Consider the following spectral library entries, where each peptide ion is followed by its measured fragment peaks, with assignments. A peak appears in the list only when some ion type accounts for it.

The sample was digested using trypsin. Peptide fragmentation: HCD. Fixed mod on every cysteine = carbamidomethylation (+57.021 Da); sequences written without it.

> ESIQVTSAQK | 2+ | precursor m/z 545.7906
84.0441 16 imm(E-18)
84.0804 18 imm(K-17)
86.0960 100 imm(L/I)
101.0705 23 imm(Q)
102.0545 5 a1
129.1017 23 y1-18
130.0858 8 y1-17
147.1122 11 y1
189.0860 6 a2
199.0704 13 b2-18
217.0808 7 b2
242.1486 9 int IQ
258.1436 10 y2-17
275.1703 5 y2
312.1529 9 b3-18
346.2069 4 y3
372.2042 6 y7-18(2+)
433.2381 8 y4
534.2864 17 y5
633.3547 13 y6
744.3857 6 y7-17
Confidence in the match: 99%

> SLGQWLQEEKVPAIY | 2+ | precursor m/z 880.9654
136.0748 22 imm(Y)
141.1012 36 int PA-28
159.0905 24 imm(W)
169.0959 100 int PA
173.1272 52 a2
182.0797 12 y1
183.1116 7 b2-18
186.0860 14 int GQ
197.1270 9 int VP
201.1220 39 b2
240.1325 16 b3-18
242.1485 12 int LQ
258.1068 8 int QE
258.1426 13 b3
282.1789 47 int PAI
295.1634 33 y2
372.1628 9 int GQW
386.2021 7 b4
463.2522 35 y4
486.2552 8 int EEKV
554.2653 8 b5-18
572.2787 9 b5
1280.6472 10 b11-18
1298.6705 14 b11
Confidence in the match: 99%